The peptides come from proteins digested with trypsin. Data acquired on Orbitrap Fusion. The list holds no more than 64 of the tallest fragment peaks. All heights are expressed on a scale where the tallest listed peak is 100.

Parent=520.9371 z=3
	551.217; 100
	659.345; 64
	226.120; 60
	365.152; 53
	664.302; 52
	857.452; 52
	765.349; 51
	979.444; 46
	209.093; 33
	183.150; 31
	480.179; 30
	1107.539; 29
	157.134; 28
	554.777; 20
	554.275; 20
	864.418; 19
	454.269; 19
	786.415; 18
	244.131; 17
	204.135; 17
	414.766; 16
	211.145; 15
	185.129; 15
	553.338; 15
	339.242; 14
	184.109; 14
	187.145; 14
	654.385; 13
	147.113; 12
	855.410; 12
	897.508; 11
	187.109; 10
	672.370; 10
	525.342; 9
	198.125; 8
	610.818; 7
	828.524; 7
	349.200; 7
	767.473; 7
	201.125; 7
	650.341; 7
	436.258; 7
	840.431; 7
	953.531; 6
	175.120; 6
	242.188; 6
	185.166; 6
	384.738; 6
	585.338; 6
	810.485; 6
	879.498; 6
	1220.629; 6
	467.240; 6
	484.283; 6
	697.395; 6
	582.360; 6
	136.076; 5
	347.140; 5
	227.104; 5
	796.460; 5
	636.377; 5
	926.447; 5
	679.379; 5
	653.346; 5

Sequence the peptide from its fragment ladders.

Neutral mass 1559.789 Da (precursor m/z 520.9371, 3+).

Reading from the C-terminal end, the y series starts at water plus a proton (19.018):
y1 147.113: +128.095 = K
y2 204.135: +57.022 = G
y3 365.152: +161.017 = C(+58.01)
y4 480.179: +115.027 = D
y5 551.217: +71.038 = A
y6 664.302: +113.085 = L/I
y7 765.349: +101.047 = T
y8 864.418: +99.069 = V
y9 979.444: +115.026 = D
y10 1107.539: +128.095 = K
y11 1220.629: +113.090 = L/I
Subtract the last y ion from the whole peptide (MH+): 340.17 = a stretch that the mass alone does not identify

For the b series, read from the N-terminus and start from a proton (1.007):
b2 244.131: +243.124 = a gap, perhaps D + K, or R + S
b4 454.269: +210.138 = a gap, perhaps L/I + P
b5 582.360: +128.091 = K
b6 697.395: +115.035 = D
b7 796.460: +99.065 = V
b8 897.508: +101.048 = T

Joining the ladders at b 244.131 and y 1220.629: 97.04 = P

So far the sequence reads [gap 243.124]PLKDVTLADC[+58.0055]GK, with masses in place of the unread parts. Mass does not tell L from I, so L stands for either.

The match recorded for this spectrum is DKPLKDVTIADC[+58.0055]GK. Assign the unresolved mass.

Gap 243.124 -> DK (243.122)
Peptide mass: 1559.787 Da (calculated).

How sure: 0.99
Explained peaks: y1 at 147.113; y2 at 204.135; y3 at 365.152; y4 at 480.179; y5 at 551.217; y6 at 664.302; y7 at 765.349; y8 at 864.418; y9 at 979.444; y10 at 1107.539; y10(2+) at 554.275; y11 at 1220.629; y11(2+) at 610.818; y12(2+) at 659.345; b2 at 244.131; b4 at 454.269; b5 at 582.360; b6 at 697.395; b6(2+) at 349.200; b7 at 796.460; b8 at 897.508; y2-NH3 at 187.109; y3-H2O at 347.140; y12-H2O(2+) at 650.341; b2-H2O at 226.120; b2-NH3 at 227.104; b4-H2O at 436.258; b6-H2O at 679.379; b8-H2O at 879.498; IA-CO internal at 157.134; PL-CO internal at 183.150; IA internal at 185.129; VT internal at 201.125; PL internal at 211.145; LK internal at 242.188; KPL internal at 339.242; PLKDV internal at 553.338; PLKDVT internal at 654.385; y10(2+) M+1 at 554.777